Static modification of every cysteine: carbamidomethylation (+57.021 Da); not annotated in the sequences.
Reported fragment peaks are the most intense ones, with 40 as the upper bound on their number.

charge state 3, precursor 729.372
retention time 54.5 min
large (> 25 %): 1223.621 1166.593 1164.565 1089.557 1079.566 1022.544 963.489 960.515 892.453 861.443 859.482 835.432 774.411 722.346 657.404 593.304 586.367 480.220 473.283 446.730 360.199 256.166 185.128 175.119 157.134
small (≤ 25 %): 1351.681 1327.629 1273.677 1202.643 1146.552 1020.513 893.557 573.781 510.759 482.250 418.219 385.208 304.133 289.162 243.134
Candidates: {"HENVLEIGAGSGYMAALLANR": "very high"}
Mods: none; Bond coverage: 16 of 20; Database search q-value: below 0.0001; Neutral mass: 2185.094 Da
Ion assignments: 175.119 [y1]; 289.162 [y2]; 360.199 [y3]; 473.283 [y4]; 586.367 [y5]; 657.404 [y6]; 859.482 [y8]; 1022.544 [y9]; 1079.566 [y10]; 1166.593 [y11]; 1223.621 [y12]; 1351.681 [y14]; 480.220 [b4]; 593.304 [b5]; 722.346 [b6]; 835.432 [b7]; 418.219 [b7²⁺]; 892.453 [b8]; 446.730 [b8²⁺]; 963.489 [b9]; 482.250 [b9²⁺]; 1020.513 [b10]; 510.759 [b10²⁺]; 1164.565 [b12]; 1327.629 [b13]; 1146.552 [b12-H2O]; 573.781 [b12-H2O²⁺]; 157.134 [int. AL-CO]; 185.128 [int. AL]; 243.134 [int. LE]; 256.166 [int. AAL]
Likely co-fragmented peptide: M(+15.99)GVPVHVNIEEIRKPETDAQLIADSITQQLER, charge 5, m/z 729.98; its peaks: 304.133 [b3]; 774.411 [y6]; 1089.557 [y9]; 1273.677 [y11]

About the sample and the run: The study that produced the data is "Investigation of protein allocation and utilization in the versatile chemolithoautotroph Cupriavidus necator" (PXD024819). Sample: Cupriavidus necator H16. The study asks how the chemolithoautotroph Cupriavidus necator H16 allocates its proteome across growth conditions. Cells were grown in chemostats limited by fructose, formate, succinate or ammonium, with the dilution (growth) rate raised stepwise from 0.05 to 0.25 per hour. Steady-state proteomes were quantified label-free and used to constrain a resource balance analysis model. The sample: strain: H16 (DSM 428); genome: GCA_000009285.2; material: whole cells; setting: chemostat steady state; medium: minimal medium, ammonium limitation (fructose carbon source); dilution rate: 0.20 per hour. The enzyme used for digestion was trypsin. Acquired on Q Exactive HF with HCD.